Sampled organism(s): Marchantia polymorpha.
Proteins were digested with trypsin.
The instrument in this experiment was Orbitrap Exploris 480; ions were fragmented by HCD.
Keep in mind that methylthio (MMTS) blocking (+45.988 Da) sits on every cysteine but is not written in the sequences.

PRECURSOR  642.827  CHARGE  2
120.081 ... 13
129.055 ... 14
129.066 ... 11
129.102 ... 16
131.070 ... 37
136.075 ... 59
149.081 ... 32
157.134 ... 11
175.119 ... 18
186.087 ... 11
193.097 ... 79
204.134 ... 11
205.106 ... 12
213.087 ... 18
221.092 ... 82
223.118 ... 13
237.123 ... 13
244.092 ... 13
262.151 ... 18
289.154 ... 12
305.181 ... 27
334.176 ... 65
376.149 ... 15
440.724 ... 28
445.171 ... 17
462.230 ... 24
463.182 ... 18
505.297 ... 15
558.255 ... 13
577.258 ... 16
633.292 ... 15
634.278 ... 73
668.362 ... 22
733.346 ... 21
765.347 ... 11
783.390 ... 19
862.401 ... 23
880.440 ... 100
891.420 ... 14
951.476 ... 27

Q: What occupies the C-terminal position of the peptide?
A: The residue is lysine (K).

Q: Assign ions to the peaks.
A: 204.13: y_2; 305.18: y_3; 505.30: y_5; 668.36: y_6; 783.39: y_7; 880.44: y_8; 440.72: y_8++; 951.48: y_9; 221.09: b_2; 334.18: b_3; 129.10: y_1-H2O; 193.10: a_2; 213.09: int(PD); 376.15: int(PDY); 463.18: int(PDYS); 136.08: Imm-Y

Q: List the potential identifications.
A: {"GYLAPDYSITGK": "almost certain, 99%"}